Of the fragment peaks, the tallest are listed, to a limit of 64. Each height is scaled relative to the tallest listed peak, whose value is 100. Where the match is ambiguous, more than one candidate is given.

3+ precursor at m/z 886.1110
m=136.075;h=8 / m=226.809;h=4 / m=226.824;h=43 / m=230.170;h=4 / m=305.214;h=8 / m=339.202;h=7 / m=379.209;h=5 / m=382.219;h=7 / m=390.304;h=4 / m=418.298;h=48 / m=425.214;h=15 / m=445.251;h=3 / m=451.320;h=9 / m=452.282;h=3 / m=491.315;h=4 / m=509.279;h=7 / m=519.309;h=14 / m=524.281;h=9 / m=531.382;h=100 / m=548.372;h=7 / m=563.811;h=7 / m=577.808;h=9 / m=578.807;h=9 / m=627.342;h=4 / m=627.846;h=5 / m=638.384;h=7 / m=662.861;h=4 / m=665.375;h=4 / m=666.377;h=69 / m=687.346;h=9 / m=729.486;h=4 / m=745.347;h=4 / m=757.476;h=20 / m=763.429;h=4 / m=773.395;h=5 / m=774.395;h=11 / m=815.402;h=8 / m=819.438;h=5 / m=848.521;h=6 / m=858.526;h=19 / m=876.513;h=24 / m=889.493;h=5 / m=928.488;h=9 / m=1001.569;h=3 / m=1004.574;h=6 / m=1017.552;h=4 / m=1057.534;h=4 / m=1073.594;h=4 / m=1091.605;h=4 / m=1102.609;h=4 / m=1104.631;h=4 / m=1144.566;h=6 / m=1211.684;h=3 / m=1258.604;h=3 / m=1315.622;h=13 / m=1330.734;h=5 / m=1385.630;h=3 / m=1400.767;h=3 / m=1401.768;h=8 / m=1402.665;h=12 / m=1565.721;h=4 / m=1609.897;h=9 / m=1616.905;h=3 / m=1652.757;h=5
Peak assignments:
425.214  y3 +SYR
524.281  y4 +V
687.346  y5 +Y
815.402  y6 +Q
928.488  y7 +L
1057.534  y8 +E
1144.566  y9 +S
1258.604  y10 +N
1315.622  y11 +G
1402.665  y12 +S
1565.721  y13 +Y
1652.757  y14 +S
519.309  b2 +[+304.2071]-S[+27.9949]V
666.377  b3 +F
763.429  b4 +P
876.513  b5 +I
1004.574  b6 +Q
1091.605  b7 +S
1385.630  y12-NH3
1073.594  b7-H2O
491.315  a2
638.384  a3
848.521  a5
339.202  int PIQ
136.075  immonium Y
305.214  cleaved tag
Shortlist:
1. [+304.2071]-S[+27.9949]VFPIQSYSGNSELQYVSYR (high)
Modifications: a TMTpro tag on the N-terminus and formylation on S1
Chemical formula: C114[13C]7H179N27[15N]2O38
Mass error: -1.1 ppm
Share of listed intensity explained: 39%
Bond coverage: 16 of 19
Order taken from the database: S1-V2, S18-R20

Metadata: The proteins underwent trypsin digestion. The measurements were made on Orbitrap Fusion Lumos.